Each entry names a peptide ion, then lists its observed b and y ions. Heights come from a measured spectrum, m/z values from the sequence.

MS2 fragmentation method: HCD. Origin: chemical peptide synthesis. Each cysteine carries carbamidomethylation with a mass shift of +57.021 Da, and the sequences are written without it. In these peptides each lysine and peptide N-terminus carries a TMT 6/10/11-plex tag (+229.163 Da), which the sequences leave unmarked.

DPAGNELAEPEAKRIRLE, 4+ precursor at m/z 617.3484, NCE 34
peak_mz = 345.197 | intensity = 54.98 | annotation = b1
peak_mz = 372.247 | intensity = 15.00 | annotation = y7+++
peak_mz = 417.246 | intensity = 2.00 | annotation = y3
peak_mz = 442.250 | intensity = 22.00 | annotation = b2
peak_mz = 447.612 | intensity = 85.01 | annotation = y9+++
peak_mz = 490.626 | intensity = 5.00 | annotation = y10+++
peak_mz = 513.287 | intensity = 45.00 | annotation = b3
peak_mz = 514.305 | intensity = 18.99 | annotation = y11+++
peak_mz = 530.330 | intensity = 4.00 | annotation = y4
peak_mz = 552.000 | intensity = 28.00 | annotation = y12+++
peak_mz = 557.867 | intensity = 12.00 | annotation = y7++
peak_mz = 570.308 | intensity = 52.98 | annotation = b4
peak_mz = 595.014 | intensity = 10.00 | annotation = y13+++
peak_mz = 622.388 | intensity = 3.00 | annotation = y8++
peak_mz = 633.028 | intensity = 8.00 | annotation = y14+++
peak_mz = 646.355 | intensity = 2.00 | annotation = b14+++
peak_mz = 652.035 | intensity = 6.00 | annotation = y15+++
peak_mz = 670.914 | intensity = 100.00 | annotation = y9++
peak_mz = 675.715 | intensity = 1.00 | annotation = y16+++
peak_mz = 684.351 | intensity = 54.98 | annotation = b5
peak_mz = 708.065 | intensity = 25.00 | annotation = y17+++
peak_mz = 735.435 | intensity = 24.00 | annotation = y10++
peak_mz = 770.954 | intensity = 97.02 | annotation = y11++
peak_mz = 813.394 | intensity = 58.01 | annotation = b6
peak_mz = 827.496 | intensity = 34.01 | annotation = y12++
peak_mz = 892.017 | intensity = 10.00 | annotation = y13++
peak_mz = 926.478 | intensity = 4.00 | annotation = b7
peak_mz = 949.039 | intensity = 2.00 | annotation = y14++
peak_mz = 969.028 | intensity = 2.00 | annotation = b14++
peak_mz = 977.550 | intensity = 6.00 | annotation = y15++
peak_mz = 997.515 | intensity = 3.00 | annotation = b8
peak_mz = 1013.068 | intensity = 3.00 | annotation = y16++
peak_mz = 1061.594 | intensity = 1.00 | annotation = y17++
peak_mz = 1126.558 | intensity = 5.00 | annotation = b9

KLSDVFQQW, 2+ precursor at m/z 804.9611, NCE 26
peak_mz = 205.097 | intensity = 4.00 | annotation = y1
peak_mz = 333.156 | intensity = 9.00 | annotation = y2
peak_mz = 451.789 | intensity = 17.00 | annotation = b4++
peak_mz = 461.214 | intensity = 3.00 | annotation = y3
peak_mz = 501.323 | intensity = 8.00 | annotation = b5++
peak_mz = 574.858 | intensity = 13.00 | annotation = b6++
peak_mz = 587.428 | intensity = 3.00 | annotation = b1
peak_mz = 608.283 | intensity = 2.00 | annotation = y4
peak_mz = 638.887 | intensity = 48.00 | annotation = b7++
peak_mz = 700.512 | intensity = 2.00 | annotation = b2
peak_mz = 702.916 | intensity = 100.00 | annotation = b8++
peak_mz = 707.351 | intensity = 1.00 | annotation = y5
peak_mz = 787.544 | intensity = 1.00 | annotation = b3
peak_mz = 902.571 | intensity = 8.00 | annotation = b4
peak_mz = 1001.640 | intensity = 8.00 | annotation = b5
peak_mz = 1148.708 | intensity = 11.00 | annotation = b6
peak_mz = 1276.767 | intensity = 15.00 | annotation = b7
peak_mz = 1404.825 | intensity = 1.00 | annotation = b8

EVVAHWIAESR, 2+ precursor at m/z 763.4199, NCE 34
peak_mz = 175.119 | intensity = 58.01 | annotation = y1
peak_mz = 262.151 | intensity = 56.01 | annotation = y2
peak_mz = 359.213 | intensity = 100.00 | annotation = b1
peak_mz = 383.226 | intensity = 47.00 | annotation = b5++
peak_mz = 458.281 | intensity = 42.99 | annotation = b2
peak_mz = 476.266 | intensity = 37.99 | annotation = b6++
peak_mz = 532.808 | intensity = 15.00 | annotation = b7++
peak_mz = 557.350 | intensity = 38.99 | annotation = b3
peak_mz = 568.327 | intensity = 17.00 | annotation = b8++
peak_mz = 575.315 | intensity = 15.00 | annotation = y5
peak_mz = 584.317 | intensity = 8.00 | annotation = y10++
peak_mz = 628.387 | intensity = 54.98 | annotation = b4
peak_mz = 632.848 | intensity = 10.00 | annotation = b9++
peak_mz = 676.364 | intensity = 7.00 | annotation = b10++
peak_mz = 761.394 | intensity = 20.00 | annotation = y6
peak_mz = 765.446 | intensity = 50.98 | annotation = b5
peak_mz = 898.453 | intensity = 18.01 | annotation = y7
peak_mz = 951.525 | intensity = 12.00 | annotation = b6
peak_mz = 969.490 | intensity = 26.00 | annotation = y8
peak_mz = 1064.609 | intensity = 10.00 | annotation = b7
peak_mz = 1068.558 | intensity = 28.00 | annotation = y9
peak_mz = 1167.627 | intensity = 24.00 | annotation = y10
peak_mz = 1264.689 | intensity = 8.00 | annotation = b9

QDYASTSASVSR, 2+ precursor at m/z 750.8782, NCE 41
peak_mz = 175.119 | intensity = 60.99 | annotation = y1
peak_mz = 262.151 | intensity = 12.00 | annotation = y2
peak_mz = 354.188 | intensity = 8.00 | annotation = y7++
peak_mz = 358.229 | intensity = 34.01 | annotation = b1
peak_mz = 361.219 | intensity = 7.00 | annotation = y3
peak_mz = 397.704 | intensity = 7.00 | annotation = y8++
peak_mz = 448.251 | intensity = 10.00 | annotation = y4
peak_mz = 473.256 | intensity = 100.00 | annotation = b2
peak_mz = 519.289 | intensity = 8.00 | annotation = y5
peak_mz = 606.321 | intensity = 11.00 | annotation = y6
peak_mz = 636.319 | intensity = 35.01 | annotation = b3
peak_mz = 707.368 | intensity = 49.00 | annotation = y7
peak_mz = 794.400 | intensity = 36.01 | annotation = y8
peak_mz = 865.437 | intensity = 18.01 | annotation = y9
peak_mz = 895.436 | intensity = 11.00 | annotation = b6
peak_mz = 982.468 | intensity = 12.00 | annotation = b7
peak_mz = 1028.501 | intensity = 60.99 | annotation = y10
peak_mz = 1053.505 | intensity = 8.00 | annotation = b8
peak_mz = 1140.537 | intensity = 10.00 | annotation = b9
peak_mz = 1143.528 | intensity = 18.99 | annotation = y11
peak_mz = 1239.605 | intensity = 1.00 | annotation = b10

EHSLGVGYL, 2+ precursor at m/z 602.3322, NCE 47
peak_mz = 132.102 | intensity = 12.00 | annotation = y1
peak_mz = 295.165 | intensity = 10.00 | annotation = y2
peak_mz = 348.698 | intensity = 10.00 | annotation = b4++
peak_mz = 359.213 | intensity = 91.02 | annotation = b1
peak_mz = 377.208 | intensity = 52.00 | annotation = b5++
peak_mz = 496.272 | intensity = 100.00 | annotation = b2
peak_mz = 583.304 | intensity = 100.00 | annotation = b3
peak_mz = 696.388 | intensity = 22.00 | annotation = b4
peak_mz = 753.409 | intensity = 50.00 | annotation = b5
peak_mz = 852.478 | intensity = 4.00 | annotation = b6
peak_mz = 909.499 | intensity = 3.00 | annotation = b7

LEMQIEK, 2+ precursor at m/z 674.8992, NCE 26
peak_mz = 343.254 | intensity = 83.98 | annotation = b1
peak_mz = 376.276 | intensity = 85.01 | annotation = y1
peak_mz = 472.297 | intensity = 100.00 | annotation = b2
peak_mz = 505.318 | intensity = 62.01 | annotation = y2
peak_mz = 603.337 | intensity = 40.99 | annotation = b3
peak_mz = 618.402 | intensity = 43.99 | annotation = y3
peak_mz = 731.396 | intensity = 62.99 | annotation = b4
peak_mz = 746.461 | intensity = 52.98 | annotation = y4
peak_mz = 844.480 | intensity = 46.00 | annotation = b5
peak_mz = 877.501 | intensity = 89.99 | annotation = y5
peak_mz = 973.523 | intensity = 60.01 | annotation = b6
peak_mz = 1006.544 | intensity = 96.00 | annotation = y6

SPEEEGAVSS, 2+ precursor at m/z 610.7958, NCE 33
peak_mz = 106.050 | intensity = 3.00 | annotation = y1
peak_mz = 193.082 | intensity = 25.00 | annotation = y2
peak_mz = 292.150 | intensity = 3.00 | annotation = y3
peak_mz = 317.202 | intensity = 7.00 | annotation = b1
peak_mz = 543.298 | intensity = 14.00 | annotation = b3
peak_mz = 672.340 | intensity = 18.99 | annotation = b4
peak_mz = 801.383 | intensity = 10.00 | annotation = b5
peak_mz = 858.404 | intensity = 43.99 | annotation = b6
peak_mz = 929.441 | intensity = 100.00 | annotation = b7
peak_mz = 1028.510 | intensity = 17.00 | annotation = b8

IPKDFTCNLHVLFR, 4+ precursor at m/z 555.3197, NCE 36
peak_mz = 175.119 | intensity = 23.00 | annotation = y1
peak_mz = 322.187 | intensity = 9.00 | annotation = y2
peak_mz = 336.203 | intensity = 33.01 | annotation = y5++
peak_mz = 343.254 | intensity = 29.00 | annotation = b1
peak_mz = 392.745 | intensity = 6.00 | annotation = y6++
peak_mz = 399.286 | intensity = 7.00 | annotation = b3++
peak_mz = 435.271 | intensity = 42.99 | annotation = y3
peak_mz = 449.767 | intensity = 2.00 | annotation = y7++
peak_mz = 456.800 | intensity = 56.01 | annotation = b4++
peak_mz = 530.334 | intensity = 30.00 | annotation = b5++
peak_mz = 534.340 | intensity = 83.01 | annotation = y4
peak_mz = 562.313 | intensity = 10.00 | annotation = b10+++
peak_mz = 580.306 | intensity = 1.00 | annotation = y9++
peak_mz = 580.858 | intensity = 36.01 | annotation = b6++
peak_mz = 595.336 | intensity = 5.00 | annotation = b11+++
peak_mz = 626.008 | intensity = 16.00 | annotation = y13+++
peak_mz = 633.031 | intensity = 3.00 | annotation = b12+++
peak_mz = 653.840 | intensity = 2.00 | annotation = y10++
peak_mz = 660.873 | intensity = 29.00 | annotation = b7++
peak_mz = 671.399 | intensity = 73.00 | annotation = y5
peak_mz = 682.053 | intensity = 3.00 | annotation = b13+++
peak_mz = 717.894 | intensity = 100.00 | annotation = b8++
peak_mz = 774.436 | intensity = 41.99 | annotation = b9++
peak_mz = 784.483 | intensity = 10.00 | annotation = y6
peak_mz = 842.966 | intensity = 2.00 | annotation = b10++
peak_mz = 898.526 | intensity = 8.00 | annotation = y7
peak_mz = 938.509 | intensity = 4.00 | annotation = y13++
peak_mz = 1058.556 | intensity = 6.00 | annotation = y8
peak_mz = 1159.604 | intensity = 3.00 | annotation = y9